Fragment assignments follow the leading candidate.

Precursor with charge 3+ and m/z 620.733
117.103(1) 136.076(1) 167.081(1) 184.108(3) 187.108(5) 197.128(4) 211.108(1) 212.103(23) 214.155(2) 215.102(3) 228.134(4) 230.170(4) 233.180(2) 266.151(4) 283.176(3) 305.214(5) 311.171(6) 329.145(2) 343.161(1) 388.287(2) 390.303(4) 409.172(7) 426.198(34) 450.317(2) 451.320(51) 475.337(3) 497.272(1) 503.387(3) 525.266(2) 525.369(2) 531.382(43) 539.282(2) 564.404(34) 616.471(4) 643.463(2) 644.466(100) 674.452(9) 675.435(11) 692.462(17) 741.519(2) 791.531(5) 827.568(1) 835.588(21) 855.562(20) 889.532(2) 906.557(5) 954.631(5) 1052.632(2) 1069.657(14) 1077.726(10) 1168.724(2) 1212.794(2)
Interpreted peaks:
451.320 y1 +K[+304.2071]
564.404 y2 +L
692.462 y3 +Q
791.531 y4 +V
906.557 y5 +D
531.382 b2 +[+304.2071]-LI
644.466 b3 +L
741.519 b4 +P
855.562 b5 +N
954.631 b6 +V
1069.657 b7 +D
1168.724 b8 +V
674.452 y3-H2O
675.435 y3-NH3
889.532 y5-NH3
1052.632 b7-NH3
390.303 a1
503.387 a2
616.471 a3
827.568 a5
184.108 int. PN-CO
187.108 int. VD-CO
212.103 int. PN
215.102 int. VD
228.134 int. VQ
311.171 int. PNV
329.145 int. NVD
343.161 int. DVQ
426.198 int. PNVD
525.266 int. PNVDV
305.214 intact tag
Suggested sequence: [+304.2071]-LILPNVDVQLK[+304.2071] (confidence 0.99)
Modified residues: a TMTpro tag on the N-terminus and a TMTpro tag on K11; Formula: C74[13C]14H152N16[15N]4O22; Backbone bonds with an ion: 9 of 10; Organism: Python bivittatus; Residues the ladder does not order: L1-I2

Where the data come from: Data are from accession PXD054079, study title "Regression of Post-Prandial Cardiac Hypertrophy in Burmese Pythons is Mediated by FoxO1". The sample was taken from Python bivittatus. The sample: material: heart ventricle tissue; mixed: pooled feeding timepoints (TMT multiplex). Proteolytic enzyme: trypsin. For these measurements the instrument was Q Exactive HF-X. Charge deconvolution was applied to those fragments whose charge was readable.